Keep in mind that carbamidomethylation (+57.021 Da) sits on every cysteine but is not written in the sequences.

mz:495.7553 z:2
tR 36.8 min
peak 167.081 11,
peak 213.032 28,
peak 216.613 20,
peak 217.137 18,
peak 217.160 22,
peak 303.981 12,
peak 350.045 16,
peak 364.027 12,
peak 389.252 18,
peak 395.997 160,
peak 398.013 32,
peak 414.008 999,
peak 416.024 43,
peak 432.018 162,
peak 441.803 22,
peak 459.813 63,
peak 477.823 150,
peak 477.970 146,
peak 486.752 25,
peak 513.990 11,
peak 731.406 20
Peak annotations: 389.252 is y3, 731.406 is y6, 486.752 is prec-H2O++
Proposed sequence: QMDNITIR
Match probability: 0.90
PTMs: none
Explained intensity: 3%
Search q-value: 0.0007
Taxon: Danio rerio

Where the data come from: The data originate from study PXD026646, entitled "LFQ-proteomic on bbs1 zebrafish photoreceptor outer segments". The sample was sourced from Danio rerio. Study of the role of Bbs1/BBSome in zebrafish photoreceptor outer segment protein composition. Outer segments were mechanically isolated and sucrose-gradient enriched from adult (5 month) zygotic bbs1 mutants and wild-type sibling controls (4 pooled samples each) and analysed by label-free quantitative proteomics. The sample: material: photoreceptor outer segments (retina); genotype: wild type sibling; time: adult, 5 months; extract: sucrose gradient enriched outer segments. The peptides result from digestion with trypsin. Tandem mass spectra were obtained on Q Exactive HF by means of HCD fragmentation.